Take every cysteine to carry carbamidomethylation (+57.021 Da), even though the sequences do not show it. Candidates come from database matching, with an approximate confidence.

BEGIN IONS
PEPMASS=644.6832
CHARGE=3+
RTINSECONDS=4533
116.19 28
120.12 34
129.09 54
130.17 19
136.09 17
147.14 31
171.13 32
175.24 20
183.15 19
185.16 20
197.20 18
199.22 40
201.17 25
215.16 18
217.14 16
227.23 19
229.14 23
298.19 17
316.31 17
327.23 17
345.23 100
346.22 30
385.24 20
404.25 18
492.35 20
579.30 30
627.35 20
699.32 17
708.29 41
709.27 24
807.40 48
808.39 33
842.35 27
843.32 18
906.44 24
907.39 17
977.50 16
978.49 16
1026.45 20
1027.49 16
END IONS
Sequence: VKDDLQE[Methyl]LAVVESFPTK - 85%
Elemental formula: C87H142N20O29 | Explained intensity: 55%
Fragment matches:
- F immonium, 120.12
- y1-18, 129.09
- y1, 147.14
- y3-18, 327.23
- y3, 345.23
- y7^2, 404.25
- y4, 492.35
- y5, 579.30
- b6, 699.32
- y6, 708.29
- y6 iso1, 709.27
- y7, 807.40
- b7, 842.35
- b7 iso1, 843.32
- y8, 906.44
- y8 iso1, 907.39
- y9, 977.50
- b9, 1026.45
- b9 iso1, 1027.49

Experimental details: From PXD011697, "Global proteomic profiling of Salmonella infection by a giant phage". organism=Salmonella phage SPN3US. Protease for the digest: trypsin. Acquired on Orbitrap Fusion Lumos. Expect fragment mass errors of up to 0.5 m/z.